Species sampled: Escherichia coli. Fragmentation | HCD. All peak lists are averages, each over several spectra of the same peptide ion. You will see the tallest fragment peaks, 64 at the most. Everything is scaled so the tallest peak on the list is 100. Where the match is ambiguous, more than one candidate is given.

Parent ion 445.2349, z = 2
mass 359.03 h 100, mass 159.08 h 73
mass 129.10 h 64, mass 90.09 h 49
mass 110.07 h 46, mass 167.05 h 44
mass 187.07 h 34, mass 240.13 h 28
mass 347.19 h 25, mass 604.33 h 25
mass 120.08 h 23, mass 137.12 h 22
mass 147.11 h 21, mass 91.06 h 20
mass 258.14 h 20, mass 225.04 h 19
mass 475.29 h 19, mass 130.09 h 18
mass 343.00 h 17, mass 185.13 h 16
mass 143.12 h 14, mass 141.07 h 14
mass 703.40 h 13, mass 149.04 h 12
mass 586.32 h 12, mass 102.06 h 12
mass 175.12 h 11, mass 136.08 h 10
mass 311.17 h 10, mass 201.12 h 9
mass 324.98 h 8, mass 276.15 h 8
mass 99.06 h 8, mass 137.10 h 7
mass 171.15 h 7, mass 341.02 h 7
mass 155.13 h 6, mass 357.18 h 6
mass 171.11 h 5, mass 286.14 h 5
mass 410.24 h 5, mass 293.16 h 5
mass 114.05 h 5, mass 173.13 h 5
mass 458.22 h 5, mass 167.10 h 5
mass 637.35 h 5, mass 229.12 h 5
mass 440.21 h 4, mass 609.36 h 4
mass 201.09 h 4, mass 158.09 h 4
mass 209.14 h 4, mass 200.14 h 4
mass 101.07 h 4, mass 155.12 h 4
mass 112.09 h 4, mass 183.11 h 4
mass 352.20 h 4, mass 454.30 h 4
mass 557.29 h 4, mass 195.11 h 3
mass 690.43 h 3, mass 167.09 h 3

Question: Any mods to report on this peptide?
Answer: Modifications to report: none.

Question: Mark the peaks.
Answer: y1 (147.11), y2 (276.15), y3 (347.19), y4 (475.29), y5 (604.33), y6 (703.40), y6++ (352.20), b2 (187.07), b3 (286.14), y1-H2O (129.10), y1-NH3 (130.09), y5-H2O (586.32), a2 (159.08), a3 (258.14), internal-EKAE (458.22), imm. E (102.06)

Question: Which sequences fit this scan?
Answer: DAVEKAEK (99%)

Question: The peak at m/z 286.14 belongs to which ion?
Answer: m/z 286.14 is b3: the first 3 residues (DAV), charge 1+.

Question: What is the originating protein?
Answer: Bifunctional aldehyde-alcohol dehydrogenase AdhE (adhE, P0A9Q7), residues 351 to 358.